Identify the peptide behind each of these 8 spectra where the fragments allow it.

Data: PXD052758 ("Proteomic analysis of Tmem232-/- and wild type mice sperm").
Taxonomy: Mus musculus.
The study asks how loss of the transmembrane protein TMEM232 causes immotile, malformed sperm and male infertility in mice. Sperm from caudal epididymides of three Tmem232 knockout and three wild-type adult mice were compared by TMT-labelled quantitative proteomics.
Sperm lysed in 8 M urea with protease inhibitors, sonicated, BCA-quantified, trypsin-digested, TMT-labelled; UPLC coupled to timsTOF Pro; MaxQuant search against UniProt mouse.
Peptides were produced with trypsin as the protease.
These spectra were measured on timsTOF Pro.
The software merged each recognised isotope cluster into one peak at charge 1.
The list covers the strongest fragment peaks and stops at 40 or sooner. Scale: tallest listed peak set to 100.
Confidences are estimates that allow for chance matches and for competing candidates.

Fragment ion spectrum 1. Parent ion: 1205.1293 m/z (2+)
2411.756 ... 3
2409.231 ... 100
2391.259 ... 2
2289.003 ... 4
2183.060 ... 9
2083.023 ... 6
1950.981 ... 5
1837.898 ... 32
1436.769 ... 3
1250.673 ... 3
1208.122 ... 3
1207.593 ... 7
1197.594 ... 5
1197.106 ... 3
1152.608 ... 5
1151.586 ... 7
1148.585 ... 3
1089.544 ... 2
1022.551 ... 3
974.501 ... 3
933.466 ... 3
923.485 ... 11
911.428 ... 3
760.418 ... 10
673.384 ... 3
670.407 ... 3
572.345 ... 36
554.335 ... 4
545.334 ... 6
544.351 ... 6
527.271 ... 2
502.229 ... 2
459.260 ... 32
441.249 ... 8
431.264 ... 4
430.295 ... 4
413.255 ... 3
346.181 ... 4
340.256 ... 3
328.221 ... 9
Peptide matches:
1. IITMLPSSMNAVEVYSGAN[+0.9840]GILK: 0.95
Formula: C106H177N25O34S2
Protein: 3-hydroxyisobutyrate dehydrogenase, mitochondrial (Hibadh, Q99L13)
Species: Mus musculus
Ions assigned: b3 328.221, int ITM 346.181, y4 430.295, a4 431.264, b4-H2O 441.249, b4 459.260, a5 544.351, y5 545.334, b5-H2O 554.335, b5 572.345, y7 673.384, y8 760.418, y9 923.485, b9 974.501, y10 1022.551, y22²⁺ 1148.585, y11 1151.586, y12 1250.673, y18 1837.898, y19 1950.981, y21 2183.060, parent 2409.231

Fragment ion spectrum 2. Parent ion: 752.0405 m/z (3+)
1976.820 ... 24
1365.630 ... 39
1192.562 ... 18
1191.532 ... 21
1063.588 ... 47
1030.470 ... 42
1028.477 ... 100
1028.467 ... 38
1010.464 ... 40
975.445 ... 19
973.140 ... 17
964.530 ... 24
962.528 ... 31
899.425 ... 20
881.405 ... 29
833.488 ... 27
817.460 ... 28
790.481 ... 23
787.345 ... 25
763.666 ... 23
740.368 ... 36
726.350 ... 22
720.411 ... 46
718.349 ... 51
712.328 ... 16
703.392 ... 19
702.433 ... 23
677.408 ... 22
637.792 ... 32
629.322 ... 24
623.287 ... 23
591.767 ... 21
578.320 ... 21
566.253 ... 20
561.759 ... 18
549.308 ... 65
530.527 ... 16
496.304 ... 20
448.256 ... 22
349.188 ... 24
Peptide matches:
1. ELGEHGLYEYTELK[+43.0058]TVAMK: 0.90
Formula: C100H156N24O33S
Protein: Aldehyde dehydrogenase 1A1 (Aldh1a1, P24549)
Species: Mus musculus
Ions assigned: y3 349.188, y4 448.256, y5 549.308, b5 566.253, b6 623.287, b11-H2O²⁺ 637.792, y6-NH3 703.392, b7-H2O 718.349, y6 720.411, y7 833.488, b8-H2O 881.405, b8 899.425, y8 962.528, b9-H2O 1010.464, b9 1028.467, y9 1063.588, b10 1191.532

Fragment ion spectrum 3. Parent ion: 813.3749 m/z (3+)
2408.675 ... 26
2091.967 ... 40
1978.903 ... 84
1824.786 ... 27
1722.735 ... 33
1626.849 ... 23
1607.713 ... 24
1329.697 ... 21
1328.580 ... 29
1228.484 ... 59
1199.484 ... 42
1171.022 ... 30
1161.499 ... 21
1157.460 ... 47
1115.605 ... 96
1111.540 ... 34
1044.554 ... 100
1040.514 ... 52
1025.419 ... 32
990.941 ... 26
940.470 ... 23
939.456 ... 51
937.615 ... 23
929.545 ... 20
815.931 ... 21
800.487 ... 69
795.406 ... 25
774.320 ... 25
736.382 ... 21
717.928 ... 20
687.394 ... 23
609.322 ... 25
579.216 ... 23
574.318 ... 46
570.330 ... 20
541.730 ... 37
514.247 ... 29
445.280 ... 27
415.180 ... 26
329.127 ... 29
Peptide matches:
1. VSC[+57.0215]LGVTDDGMAVATGSWDSFLK plus a sodium ion in place of a proton (+21.982 Da), site not determined: 0.40
Ions assigned: b3-H2O 329.127, y5 609.322, y6 795.406, y8 939.456, y9 1040.514, y10 1111.540, b11 1157.460, y22-NH3²⁺ 1161.499, b12 1228.484, y19 1978.903, y20 2091.967

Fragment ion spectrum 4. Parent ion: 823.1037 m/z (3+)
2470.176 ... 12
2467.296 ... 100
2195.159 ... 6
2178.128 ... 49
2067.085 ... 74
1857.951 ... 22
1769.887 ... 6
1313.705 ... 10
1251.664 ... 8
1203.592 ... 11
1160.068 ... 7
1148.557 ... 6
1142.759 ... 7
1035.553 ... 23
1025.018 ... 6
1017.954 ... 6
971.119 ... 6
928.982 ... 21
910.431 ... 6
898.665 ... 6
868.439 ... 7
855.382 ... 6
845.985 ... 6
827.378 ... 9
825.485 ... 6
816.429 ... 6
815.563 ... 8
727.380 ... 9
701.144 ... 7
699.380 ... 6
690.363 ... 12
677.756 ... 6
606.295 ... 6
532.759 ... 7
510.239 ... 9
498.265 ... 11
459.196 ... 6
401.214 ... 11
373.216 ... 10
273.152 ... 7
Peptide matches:
1. [+26.0157]-VFQPLPHENKPLTLSSYQTNK: 0.40
Ions assigned: a3 373.216, b3 401.214, b4 498.265, y7 827.378, y16²⁺ 928.982, y11 1251.664, b11 1313.705, y18 2067.085, y19-NH3 2178.128, y19 2195.159, parent 2467.296

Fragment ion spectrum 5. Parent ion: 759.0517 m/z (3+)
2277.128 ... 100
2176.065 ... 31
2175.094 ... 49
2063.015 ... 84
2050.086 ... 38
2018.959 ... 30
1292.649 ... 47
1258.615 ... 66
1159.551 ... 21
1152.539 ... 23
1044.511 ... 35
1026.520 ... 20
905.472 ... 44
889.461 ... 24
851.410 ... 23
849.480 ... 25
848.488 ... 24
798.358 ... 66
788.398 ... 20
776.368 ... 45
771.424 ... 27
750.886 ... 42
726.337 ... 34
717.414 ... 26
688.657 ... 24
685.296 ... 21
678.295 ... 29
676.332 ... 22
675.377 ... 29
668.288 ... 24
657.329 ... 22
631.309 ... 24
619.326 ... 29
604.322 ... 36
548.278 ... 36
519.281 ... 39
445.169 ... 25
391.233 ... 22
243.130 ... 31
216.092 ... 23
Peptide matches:
1. VLEELHKAEDSLLAADETAAK with a sodium ion in place of a proton (+21.982 Da); the site is not settled: 0.40
Ions assigned: y5 519.281, y8 776.368, b7 849.480, y9 889.461, y19 2063.015, y20 2176.065

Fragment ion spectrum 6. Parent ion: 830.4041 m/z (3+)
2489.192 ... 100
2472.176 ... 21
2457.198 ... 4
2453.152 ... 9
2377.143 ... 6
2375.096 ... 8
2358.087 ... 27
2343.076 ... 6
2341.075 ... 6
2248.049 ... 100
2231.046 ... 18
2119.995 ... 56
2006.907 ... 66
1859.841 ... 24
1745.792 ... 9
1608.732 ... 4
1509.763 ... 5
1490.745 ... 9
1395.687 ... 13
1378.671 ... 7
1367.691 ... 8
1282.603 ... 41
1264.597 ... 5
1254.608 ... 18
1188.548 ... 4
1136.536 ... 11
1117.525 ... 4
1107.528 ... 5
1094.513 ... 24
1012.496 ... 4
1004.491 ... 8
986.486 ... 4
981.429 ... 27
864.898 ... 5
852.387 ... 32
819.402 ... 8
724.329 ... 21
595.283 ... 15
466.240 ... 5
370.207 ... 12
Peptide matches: unknown

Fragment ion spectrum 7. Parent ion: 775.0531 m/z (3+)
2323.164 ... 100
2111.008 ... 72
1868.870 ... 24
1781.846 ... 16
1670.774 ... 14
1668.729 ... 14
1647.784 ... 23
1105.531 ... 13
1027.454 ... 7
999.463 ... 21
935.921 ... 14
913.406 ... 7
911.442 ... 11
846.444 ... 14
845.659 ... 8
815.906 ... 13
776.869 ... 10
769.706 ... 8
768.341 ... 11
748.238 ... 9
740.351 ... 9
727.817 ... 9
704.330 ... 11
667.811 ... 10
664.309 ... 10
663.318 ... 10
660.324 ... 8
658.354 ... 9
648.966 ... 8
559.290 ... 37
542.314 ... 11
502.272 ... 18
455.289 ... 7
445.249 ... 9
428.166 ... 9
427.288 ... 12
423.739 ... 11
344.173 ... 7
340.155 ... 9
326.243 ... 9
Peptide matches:
1. IVLESLQDTQAQESTVGGGVNR, carrying a sodium ion in place of a proton (+21.982 Da) at an undetermined site: 0.90
Protein: Collagen alpha-1(XIV) chain (Col14a1, Q80X19)
Species: Mus musculus
Ions assigned: b3 326.243, a4 427.288, y4 445.249, b4 455.289, y5 502.272, b5 542.314, y6 559.290, y7 658.354, y9 846.444, y19²⁺ 999.463, y21²⁺ 1105.531, b15-H2O 1647.784, y16 1668.729, y17 1781.846, y18 1868.870, y20 2111.008

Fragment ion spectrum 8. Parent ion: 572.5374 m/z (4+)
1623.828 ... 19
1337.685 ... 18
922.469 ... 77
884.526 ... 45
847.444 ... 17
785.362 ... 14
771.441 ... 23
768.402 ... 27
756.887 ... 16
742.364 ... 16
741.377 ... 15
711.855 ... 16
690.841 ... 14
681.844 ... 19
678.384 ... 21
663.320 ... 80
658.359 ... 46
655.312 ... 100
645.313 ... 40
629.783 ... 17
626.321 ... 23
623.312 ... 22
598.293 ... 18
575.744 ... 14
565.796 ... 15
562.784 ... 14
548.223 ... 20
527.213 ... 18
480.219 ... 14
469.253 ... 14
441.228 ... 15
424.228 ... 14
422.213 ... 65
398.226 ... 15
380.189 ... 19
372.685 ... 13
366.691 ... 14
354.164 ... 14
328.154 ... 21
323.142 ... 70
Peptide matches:
1. GQHVPGSPFQ[-17.0265]FTVGPLGEGGAHK: 0.35
Ions assigned: b3 323.142, b4 422.213, y9-H2O²⁺ 424.228, y5 469.253, y6 598.293, y13-H2O²⁺ 626.321, b7-H2O 645.313, y7 655.312, b7 663.320, y14-H2O²⁺ 681.844, y14²⁺ 690.841, b14²⁺ 711.855, b8-H2O 742.364, y8 768.402, y9-H2O 847.444, y10 922.469